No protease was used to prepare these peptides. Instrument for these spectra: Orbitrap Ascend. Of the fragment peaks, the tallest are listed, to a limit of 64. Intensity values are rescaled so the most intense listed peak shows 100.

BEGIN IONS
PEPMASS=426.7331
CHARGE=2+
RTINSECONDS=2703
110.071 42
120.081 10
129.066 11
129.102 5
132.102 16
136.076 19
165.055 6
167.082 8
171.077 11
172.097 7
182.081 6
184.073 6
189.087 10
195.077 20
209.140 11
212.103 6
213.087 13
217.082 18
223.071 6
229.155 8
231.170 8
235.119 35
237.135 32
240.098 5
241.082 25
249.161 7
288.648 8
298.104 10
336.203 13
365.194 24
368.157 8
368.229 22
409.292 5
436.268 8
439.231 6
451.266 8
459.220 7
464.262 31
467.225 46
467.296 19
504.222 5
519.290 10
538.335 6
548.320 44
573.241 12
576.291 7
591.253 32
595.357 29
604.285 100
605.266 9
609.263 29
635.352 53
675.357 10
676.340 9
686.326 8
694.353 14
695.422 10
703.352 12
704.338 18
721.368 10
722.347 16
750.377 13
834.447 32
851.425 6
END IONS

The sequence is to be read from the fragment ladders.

From precursor m/z 426.7331 and charge 2+, the neutral mass comes to 851.452 Da.

y ions in order from the C-terminus, measured from water plus a proton (19.018):
y1 132.102: +113.084 = L/I
y2 231.170: +99.068 = V
y3 368.229: +137.059 = H
y4 467.296: +99.067 = V
y5 538.335: +71.039 = A
y6 595.357: +57.022 = G
Last y ion to MH+: 257.10 = a gap that may be A + W, or E + Q (this step gives no order)

Together the steps give <gap 257.10>GAVHVL, with each open stretch written as its mass. I and L are not distinguished.

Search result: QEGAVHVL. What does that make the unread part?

257.10 Da is QE, whose residues add up to 257.101.
Whole peptide: calculated 851.450 Da, measured 851.452.

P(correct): 0.98
Labelled peaks:
110.071	immonium H
132.102	y1
231.170	y2
240.098	b2-H2O
241.082	b2-NH3
298.104	b3-NH3
336.203	int VHV
365.194	int GAVH
368.157	b4-H2O
368.229	y3
467.225	b5-H2O
467.296	y4
538.335	y5
595.357	y6
604.285	b6-H2O
605.266	b6-NH3
703.352	b7-H2O
704.338	b7-NH3
721.368	b7